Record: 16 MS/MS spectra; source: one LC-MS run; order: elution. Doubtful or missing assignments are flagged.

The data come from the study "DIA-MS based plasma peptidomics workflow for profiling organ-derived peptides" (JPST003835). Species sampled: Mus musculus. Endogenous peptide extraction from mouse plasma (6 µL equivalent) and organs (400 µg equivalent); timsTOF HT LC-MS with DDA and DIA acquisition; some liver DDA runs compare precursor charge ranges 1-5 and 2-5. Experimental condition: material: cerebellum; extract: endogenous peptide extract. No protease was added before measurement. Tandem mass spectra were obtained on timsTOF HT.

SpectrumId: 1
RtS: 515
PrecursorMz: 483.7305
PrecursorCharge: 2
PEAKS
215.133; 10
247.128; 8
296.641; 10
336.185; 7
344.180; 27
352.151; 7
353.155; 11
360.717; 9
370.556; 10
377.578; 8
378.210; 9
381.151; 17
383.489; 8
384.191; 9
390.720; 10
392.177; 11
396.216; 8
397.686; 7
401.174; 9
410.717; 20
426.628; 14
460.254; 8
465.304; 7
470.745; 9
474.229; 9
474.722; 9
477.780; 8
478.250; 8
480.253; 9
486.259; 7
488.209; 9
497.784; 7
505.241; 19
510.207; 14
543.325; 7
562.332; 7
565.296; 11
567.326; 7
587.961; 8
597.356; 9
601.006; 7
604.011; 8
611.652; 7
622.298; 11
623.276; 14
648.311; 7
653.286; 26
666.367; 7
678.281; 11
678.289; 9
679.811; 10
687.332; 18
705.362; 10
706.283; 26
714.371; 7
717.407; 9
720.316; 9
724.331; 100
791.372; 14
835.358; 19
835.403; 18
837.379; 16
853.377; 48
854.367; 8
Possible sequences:
1) LEAGDHPVE, probability 0.95
Ion assignments: 247.128 y2, 344.180 y3, 381.151 int AGDH, 474.722 p-H2O(2+), 623.276 b6, 653.286 y6, 724.331 y7, 835.358 y8-H2O

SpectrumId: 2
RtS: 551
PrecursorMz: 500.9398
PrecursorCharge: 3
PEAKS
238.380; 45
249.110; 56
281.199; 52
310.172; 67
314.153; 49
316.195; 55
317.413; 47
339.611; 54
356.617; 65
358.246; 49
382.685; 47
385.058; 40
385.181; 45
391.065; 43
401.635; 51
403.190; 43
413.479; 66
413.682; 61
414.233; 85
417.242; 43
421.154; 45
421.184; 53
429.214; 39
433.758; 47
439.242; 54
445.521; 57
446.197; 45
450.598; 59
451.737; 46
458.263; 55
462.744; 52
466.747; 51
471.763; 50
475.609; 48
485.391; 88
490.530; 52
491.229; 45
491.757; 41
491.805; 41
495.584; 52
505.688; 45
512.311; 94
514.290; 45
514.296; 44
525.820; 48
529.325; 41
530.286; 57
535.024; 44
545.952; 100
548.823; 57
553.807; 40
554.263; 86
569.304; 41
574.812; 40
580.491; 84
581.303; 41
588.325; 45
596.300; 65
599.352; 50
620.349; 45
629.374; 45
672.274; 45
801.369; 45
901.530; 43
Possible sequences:
1) ISEVIGERLGIPMS, probability 0.30
2) TQGKLSVANKAPGTE, probability 0.05
The evidence is split between these peptides.
Ion assignments (best match): 429.214 y4-H2O, 451.737 y8(2+)

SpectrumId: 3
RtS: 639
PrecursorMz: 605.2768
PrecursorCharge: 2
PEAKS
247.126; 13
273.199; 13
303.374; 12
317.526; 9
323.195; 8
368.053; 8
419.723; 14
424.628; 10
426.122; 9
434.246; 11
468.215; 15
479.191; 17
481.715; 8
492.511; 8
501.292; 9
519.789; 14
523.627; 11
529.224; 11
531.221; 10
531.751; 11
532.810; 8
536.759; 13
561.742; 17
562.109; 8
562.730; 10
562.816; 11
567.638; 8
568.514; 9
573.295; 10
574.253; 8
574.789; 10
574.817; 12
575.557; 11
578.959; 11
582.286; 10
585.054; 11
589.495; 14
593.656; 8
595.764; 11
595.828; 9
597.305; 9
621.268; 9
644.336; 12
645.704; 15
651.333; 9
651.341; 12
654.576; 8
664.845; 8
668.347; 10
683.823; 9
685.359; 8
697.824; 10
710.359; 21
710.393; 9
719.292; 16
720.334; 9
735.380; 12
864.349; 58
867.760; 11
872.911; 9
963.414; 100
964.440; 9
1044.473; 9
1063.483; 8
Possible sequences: unidentified

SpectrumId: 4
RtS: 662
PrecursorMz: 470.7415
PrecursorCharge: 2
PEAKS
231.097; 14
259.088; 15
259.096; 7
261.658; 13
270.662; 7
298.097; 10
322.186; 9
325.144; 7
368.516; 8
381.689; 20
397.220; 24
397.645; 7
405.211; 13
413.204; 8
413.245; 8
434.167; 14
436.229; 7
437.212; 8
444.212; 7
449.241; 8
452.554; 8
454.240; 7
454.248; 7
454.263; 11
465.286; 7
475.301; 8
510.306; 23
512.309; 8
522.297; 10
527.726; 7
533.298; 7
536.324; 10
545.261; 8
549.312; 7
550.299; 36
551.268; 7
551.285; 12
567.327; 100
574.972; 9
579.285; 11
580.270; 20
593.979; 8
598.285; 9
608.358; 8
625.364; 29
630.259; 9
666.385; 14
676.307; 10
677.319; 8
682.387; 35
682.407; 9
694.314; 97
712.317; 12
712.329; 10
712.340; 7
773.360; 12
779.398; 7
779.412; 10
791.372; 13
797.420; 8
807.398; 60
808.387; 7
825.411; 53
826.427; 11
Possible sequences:
1) EEGPGKNLP, probability 0.90
Ion assignments: 231.097 a2, 259.096 b2, 397.220 y8-H2O(2+), 413.204 b8(2+), 454.263 y4-NH3, 510.306 int PGKNL, 580.270 b6-H2O, 598.285 b6, 625.364 y6, 682.387 y7, 694.314 b7-H2O, 712.329 b7, 797.420 a8, 807.398 b8-H2O, 808.387 b8-NH3, 825.411 b8

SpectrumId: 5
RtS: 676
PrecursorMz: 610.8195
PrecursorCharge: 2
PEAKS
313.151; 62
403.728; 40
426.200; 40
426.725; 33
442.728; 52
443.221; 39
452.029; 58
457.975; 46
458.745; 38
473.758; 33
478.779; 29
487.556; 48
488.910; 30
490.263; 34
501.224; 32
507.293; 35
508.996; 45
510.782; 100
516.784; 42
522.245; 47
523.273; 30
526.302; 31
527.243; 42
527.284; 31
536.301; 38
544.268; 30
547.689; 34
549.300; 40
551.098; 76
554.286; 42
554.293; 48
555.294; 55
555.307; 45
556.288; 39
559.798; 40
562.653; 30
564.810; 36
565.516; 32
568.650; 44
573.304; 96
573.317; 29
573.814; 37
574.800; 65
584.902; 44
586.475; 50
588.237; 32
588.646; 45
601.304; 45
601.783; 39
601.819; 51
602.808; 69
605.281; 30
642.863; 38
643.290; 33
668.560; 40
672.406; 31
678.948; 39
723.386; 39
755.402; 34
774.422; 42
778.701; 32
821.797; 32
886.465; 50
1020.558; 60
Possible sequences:
1) [Acetyl]-ASNKTTLQKMG, probability 0.75
Ion assignments: 426.200 b4-NH3, 443.221 b4, 510.782 y9(2+), 527.243 b5-NH3, 544.268 b5, 554.293 y10(2+), 573.304 b10(2+), 601.819 p-H2O(2+), 886.465 b8, 1020.558 y9

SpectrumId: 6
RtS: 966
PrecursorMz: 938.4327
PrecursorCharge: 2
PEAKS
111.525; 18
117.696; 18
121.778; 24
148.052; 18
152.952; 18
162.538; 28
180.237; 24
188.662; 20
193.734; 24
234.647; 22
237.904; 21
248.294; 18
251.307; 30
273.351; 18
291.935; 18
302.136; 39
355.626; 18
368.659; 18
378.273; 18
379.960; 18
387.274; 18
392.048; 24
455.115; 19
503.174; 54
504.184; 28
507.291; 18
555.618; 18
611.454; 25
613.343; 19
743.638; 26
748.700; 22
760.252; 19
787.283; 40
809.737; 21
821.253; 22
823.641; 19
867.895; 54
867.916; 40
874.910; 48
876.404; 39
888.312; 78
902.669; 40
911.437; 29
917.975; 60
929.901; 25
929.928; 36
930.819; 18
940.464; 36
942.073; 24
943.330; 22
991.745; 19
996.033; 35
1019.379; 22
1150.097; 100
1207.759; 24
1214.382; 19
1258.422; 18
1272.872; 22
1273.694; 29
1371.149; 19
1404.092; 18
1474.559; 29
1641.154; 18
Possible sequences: no confident match

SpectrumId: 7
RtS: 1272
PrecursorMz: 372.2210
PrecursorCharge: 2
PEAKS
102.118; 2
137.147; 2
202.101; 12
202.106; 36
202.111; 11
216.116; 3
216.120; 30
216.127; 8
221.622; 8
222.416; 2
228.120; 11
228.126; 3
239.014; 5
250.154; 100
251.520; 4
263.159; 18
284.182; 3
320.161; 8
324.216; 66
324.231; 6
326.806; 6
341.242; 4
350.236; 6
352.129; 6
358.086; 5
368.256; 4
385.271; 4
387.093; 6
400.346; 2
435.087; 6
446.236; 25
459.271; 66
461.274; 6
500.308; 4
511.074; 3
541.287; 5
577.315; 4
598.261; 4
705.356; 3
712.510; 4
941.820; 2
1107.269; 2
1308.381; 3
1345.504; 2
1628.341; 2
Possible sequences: not identified

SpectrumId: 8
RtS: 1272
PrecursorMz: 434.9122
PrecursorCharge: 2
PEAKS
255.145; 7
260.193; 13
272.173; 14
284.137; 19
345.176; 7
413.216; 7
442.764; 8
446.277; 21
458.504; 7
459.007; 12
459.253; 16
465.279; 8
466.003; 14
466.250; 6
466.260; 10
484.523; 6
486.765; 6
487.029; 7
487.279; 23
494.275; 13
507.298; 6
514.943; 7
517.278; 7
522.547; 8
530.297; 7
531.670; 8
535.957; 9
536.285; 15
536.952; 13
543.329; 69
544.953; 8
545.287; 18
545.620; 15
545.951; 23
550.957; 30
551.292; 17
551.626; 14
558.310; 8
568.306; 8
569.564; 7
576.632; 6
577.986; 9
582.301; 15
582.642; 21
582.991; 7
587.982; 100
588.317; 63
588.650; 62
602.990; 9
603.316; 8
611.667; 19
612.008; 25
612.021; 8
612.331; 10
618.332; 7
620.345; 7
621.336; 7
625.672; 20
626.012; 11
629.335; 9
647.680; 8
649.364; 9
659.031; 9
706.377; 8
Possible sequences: not identified

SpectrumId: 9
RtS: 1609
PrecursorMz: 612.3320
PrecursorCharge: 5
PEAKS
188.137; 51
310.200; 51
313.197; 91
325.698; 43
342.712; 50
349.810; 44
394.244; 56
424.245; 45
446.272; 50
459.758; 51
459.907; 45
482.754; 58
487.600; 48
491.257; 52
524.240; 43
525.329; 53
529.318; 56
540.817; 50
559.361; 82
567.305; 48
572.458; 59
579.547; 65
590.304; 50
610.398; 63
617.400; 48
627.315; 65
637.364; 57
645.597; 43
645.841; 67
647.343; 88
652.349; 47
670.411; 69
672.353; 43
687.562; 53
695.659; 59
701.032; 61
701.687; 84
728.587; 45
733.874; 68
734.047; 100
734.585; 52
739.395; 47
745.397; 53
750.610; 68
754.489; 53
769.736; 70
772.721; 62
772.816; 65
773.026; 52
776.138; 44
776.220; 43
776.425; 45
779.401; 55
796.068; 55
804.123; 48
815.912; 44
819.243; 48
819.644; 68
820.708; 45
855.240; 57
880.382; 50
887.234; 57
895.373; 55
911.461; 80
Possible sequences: no peptide assigned

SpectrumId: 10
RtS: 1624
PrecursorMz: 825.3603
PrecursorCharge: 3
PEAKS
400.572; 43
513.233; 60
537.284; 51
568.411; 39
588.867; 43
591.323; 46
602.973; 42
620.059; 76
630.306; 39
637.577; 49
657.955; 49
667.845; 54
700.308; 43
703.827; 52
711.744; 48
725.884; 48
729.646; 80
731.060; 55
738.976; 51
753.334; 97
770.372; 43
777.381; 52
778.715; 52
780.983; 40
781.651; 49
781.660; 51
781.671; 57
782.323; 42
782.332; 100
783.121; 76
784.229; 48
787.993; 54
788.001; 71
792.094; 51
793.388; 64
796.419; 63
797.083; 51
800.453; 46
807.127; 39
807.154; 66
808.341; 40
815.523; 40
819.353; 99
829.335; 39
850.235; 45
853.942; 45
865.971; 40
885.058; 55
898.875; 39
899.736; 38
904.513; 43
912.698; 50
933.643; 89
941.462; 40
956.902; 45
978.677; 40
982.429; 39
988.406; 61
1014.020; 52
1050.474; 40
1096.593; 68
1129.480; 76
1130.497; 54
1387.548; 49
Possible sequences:
1) SEATDYGRQLHDDYFYHDEL, probability 0.40
2) PSTPVPMPESEEVGESTEEQEDA, probability 0.10
The evidence is split between these peptides.
Ion assignments (best match): 513.233 y4, 753.334 y18(3+), 819.353 p-H2O(3+), 1129.480 y18(2+)

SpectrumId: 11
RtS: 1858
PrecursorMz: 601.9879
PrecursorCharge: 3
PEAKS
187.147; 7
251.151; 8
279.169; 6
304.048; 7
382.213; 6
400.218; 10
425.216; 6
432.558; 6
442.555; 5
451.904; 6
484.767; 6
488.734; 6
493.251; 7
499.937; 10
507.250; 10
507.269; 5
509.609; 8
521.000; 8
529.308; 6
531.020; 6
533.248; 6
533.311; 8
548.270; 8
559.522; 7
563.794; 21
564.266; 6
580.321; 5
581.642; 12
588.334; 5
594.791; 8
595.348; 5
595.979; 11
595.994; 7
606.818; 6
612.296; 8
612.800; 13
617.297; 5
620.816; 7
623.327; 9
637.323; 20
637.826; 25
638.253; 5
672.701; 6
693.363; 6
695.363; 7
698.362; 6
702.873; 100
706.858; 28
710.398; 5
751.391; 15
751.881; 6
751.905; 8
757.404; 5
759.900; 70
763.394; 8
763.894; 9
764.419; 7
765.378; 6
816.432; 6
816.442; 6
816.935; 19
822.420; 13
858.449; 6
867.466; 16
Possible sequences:
1) ATINPQDHRELHLFL, probability 0.90
Ion assignments: 279.169 y2, 382.213 b4-H2O, 400.218 b4, 529.308 y4, 595.979 p-H2O(3+), 702.873 y11(2+), 706.858 b12(2+), 759.900 y12(2+), 763.394 b13(2+), 763.894 b13(2+) 13C, 816.432 y13(2+), 858.449 y14-NH3(2+)

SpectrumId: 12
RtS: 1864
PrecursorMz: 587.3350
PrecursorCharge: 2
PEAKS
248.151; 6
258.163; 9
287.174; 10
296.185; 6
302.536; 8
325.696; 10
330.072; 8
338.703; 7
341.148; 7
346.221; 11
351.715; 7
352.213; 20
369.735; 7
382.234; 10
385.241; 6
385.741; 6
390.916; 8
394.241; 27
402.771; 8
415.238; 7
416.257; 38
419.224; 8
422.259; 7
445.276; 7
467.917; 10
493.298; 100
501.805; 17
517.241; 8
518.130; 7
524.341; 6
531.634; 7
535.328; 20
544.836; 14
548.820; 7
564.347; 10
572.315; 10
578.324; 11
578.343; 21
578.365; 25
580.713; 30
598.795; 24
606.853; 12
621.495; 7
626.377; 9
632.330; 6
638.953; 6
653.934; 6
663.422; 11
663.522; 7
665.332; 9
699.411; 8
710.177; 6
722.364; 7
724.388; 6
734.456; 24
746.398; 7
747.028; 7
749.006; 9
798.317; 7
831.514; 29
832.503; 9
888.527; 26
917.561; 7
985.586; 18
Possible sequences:
1) STPGPAVRLLY, probability 0.98
Ion assignments: 416.257 y7(2+), 493.298 y9(2+), 564.347 y4, 578.324 p-H2O(2+), 578.343 int PGPAVR, 663.422 y5, 734.456 y6, 831.514 y7, 888.527 y8, 985.586 y9

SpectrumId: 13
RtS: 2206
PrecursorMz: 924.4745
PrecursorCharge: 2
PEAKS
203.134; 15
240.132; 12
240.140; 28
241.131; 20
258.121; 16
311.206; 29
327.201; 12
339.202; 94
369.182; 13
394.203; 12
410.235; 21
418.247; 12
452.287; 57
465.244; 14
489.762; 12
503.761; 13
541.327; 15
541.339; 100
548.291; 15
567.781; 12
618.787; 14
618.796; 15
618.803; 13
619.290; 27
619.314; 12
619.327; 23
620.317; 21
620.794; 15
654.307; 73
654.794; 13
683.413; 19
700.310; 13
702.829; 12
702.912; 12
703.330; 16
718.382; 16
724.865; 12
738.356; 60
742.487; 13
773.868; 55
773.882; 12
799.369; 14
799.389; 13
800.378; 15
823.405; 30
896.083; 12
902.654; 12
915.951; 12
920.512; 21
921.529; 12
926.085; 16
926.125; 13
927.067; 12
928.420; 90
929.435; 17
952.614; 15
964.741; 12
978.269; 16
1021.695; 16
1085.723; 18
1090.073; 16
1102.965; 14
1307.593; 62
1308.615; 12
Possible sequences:
1) [Acetyl]-MESGPRVEPGPGAPAAVLA, probability 0.95
Ion assignments: 240.132 int APA, 339.202 int PAAV, 452.287 int PAAVL, 465.244 int PGAPAA, 541.339 y6, 618.787 b12(2+), 654.307 b13(2+), 700.310 b6, 702.829 b14(2+), 703.330 b14(2+) 13C, 738.356 b15(2+), 773.868 b16(2+), 799.369 b7, 823.405 b17(2+), 915.951 p-NH3(2+), 920.512 y11, 928.420 b8, 1307.593 b13

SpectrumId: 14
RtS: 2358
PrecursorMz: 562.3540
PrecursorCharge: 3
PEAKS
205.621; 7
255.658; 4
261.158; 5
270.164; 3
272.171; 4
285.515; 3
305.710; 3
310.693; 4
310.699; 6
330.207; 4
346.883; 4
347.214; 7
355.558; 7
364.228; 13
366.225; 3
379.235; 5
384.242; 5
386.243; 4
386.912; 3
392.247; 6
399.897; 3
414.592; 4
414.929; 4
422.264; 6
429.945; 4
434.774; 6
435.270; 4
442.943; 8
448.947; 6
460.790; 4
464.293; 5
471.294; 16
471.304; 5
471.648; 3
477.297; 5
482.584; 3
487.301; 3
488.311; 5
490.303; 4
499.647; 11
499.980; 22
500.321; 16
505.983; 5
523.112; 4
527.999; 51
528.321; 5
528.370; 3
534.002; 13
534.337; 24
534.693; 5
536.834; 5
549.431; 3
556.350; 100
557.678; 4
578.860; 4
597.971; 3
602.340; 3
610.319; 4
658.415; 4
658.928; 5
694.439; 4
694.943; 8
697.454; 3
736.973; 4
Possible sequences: no reliable match

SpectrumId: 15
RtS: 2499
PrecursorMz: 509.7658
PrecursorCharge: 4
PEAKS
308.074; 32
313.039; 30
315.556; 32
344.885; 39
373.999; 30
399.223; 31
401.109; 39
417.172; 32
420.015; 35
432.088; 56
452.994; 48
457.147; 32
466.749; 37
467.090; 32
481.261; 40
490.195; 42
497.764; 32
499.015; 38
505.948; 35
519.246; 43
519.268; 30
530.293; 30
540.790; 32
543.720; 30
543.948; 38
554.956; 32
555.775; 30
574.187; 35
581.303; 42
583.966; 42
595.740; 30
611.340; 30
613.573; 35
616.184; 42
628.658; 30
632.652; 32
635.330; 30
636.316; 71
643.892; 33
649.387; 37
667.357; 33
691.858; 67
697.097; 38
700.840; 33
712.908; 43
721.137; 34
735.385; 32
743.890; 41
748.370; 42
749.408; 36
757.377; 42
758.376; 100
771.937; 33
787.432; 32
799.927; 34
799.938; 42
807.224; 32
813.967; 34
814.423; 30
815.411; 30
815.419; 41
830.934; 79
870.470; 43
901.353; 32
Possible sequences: no confident match

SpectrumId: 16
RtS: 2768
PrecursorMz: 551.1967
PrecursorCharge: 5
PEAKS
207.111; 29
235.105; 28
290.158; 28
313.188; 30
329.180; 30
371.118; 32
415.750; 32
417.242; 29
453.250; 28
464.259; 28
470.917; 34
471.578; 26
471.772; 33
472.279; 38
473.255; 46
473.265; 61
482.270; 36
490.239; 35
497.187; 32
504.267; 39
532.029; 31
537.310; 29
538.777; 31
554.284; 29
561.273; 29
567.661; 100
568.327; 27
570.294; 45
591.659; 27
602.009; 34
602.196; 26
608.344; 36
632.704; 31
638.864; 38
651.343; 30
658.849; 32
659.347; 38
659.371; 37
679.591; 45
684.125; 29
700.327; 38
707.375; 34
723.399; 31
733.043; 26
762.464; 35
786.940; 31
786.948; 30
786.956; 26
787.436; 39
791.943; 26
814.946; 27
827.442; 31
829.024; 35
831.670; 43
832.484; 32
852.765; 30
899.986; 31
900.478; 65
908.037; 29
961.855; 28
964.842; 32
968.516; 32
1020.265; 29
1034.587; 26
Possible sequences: no reliable match